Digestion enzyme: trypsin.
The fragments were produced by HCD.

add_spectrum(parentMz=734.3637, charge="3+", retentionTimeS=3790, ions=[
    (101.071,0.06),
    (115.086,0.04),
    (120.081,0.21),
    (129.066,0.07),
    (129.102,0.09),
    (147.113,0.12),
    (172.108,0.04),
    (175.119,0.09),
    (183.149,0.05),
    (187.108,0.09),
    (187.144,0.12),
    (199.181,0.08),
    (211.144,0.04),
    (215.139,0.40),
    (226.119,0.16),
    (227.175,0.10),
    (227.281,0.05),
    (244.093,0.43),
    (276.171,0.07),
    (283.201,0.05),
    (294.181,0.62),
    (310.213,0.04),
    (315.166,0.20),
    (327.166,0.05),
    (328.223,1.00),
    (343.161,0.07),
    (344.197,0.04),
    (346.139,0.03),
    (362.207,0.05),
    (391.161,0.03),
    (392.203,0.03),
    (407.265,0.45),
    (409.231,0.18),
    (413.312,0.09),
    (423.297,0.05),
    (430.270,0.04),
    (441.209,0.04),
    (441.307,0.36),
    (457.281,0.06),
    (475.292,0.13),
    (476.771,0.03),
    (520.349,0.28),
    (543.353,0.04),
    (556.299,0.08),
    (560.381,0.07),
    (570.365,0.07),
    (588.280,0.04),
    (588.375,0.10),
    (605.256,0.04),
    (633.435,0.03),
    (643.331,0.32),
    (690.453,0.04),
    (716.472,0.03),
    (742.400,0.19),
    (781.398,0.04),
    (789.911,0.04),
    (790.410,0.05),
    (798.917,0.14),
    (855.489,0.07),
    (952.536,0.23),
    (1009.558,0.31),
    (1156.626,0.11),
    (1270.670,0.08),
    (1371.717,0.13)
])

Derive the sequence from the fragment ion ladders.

A neutral mass of 2200.069 Da follows from the precursor at m/z 734.3637 with charge 3+.

Starting from water plus a proton (19.018), the y series reads from the C-terminus:
y1 175.119: +156.101 = R
y3 409.231: +234.112 = perhaps A + Y, or F + S, or H + P (order unknown)
y4 556.299: +147.068 = F
y5 643.331: +87.032 = S
y6 742.400: +99.069 = V
y7 855.489: +113.089 = L/I
y8 952.536: +97.047 = P
y9 1009.558: +57.022 = G
y10 1156.626: +147.068 = F
y11 1270.670: +114.044 = N
y12 1371.717: +101.047 = T
Last y ion to whole peptide (MH+): 829.36 = unidentified residues

b ladder as read from the N-terminus, with a proton (1.007) as the base:
b? 129.066: +128.059 = perhaps Q, or A + G (order unknown)
b? 244.093: +115.027 = D
b? 343.161: +99.068 = V
b? 605.256: +262.095 = perhaps D + F, or M + M (order unknown)

Between the cleavages of b 605.256 and y 1371.717, by the precursor mass: 225.11 = perhaps P + Q (order unknown)

Result: (128.059 Da)DV(262.095 Da)(225.11 Da)TNFGPLVSF(234.112 Da)R, incomplete where a mass is shown. L stands for leucine or isoleucine, which have the same mass.

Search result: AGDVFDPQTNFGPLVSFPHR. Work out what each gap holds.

Gap 128.059 -> AG (128.059)
Gap 262.095 -> FD (262.095)
Gap 225.11 -> PQ (225.111)
Gap 234.112 -> PH (234.112)
Peptide mass: 2200.070 Da (calculated).

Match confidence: 0.99
Peak identities: y1 at 175.119, y3 at 409.231, y4 at 556.299, y5 at 643.331, y6 at 742.400, y7 at 855.489, y8 at 952.536, y8^2 at 476.771, y9 at 1009.558, y10 at 1156.626, y11 at 1270.670, y12 at 1371.717, y14^2 at 798.917, b2 at 129.066, b3 at 244.093, b4 at 343.161, b6 at 605.256, y3-NH3 at 392.203, y14-H2O^2 at 789.911, y14-NH3^2 at 790.410, a2 at 101.071, a4 at 315.166, PLV internal at 310.213, PQT internal at 327.166, PQTN internal at 441.209, PQTNF internal at 588.280, imm. F at 120.081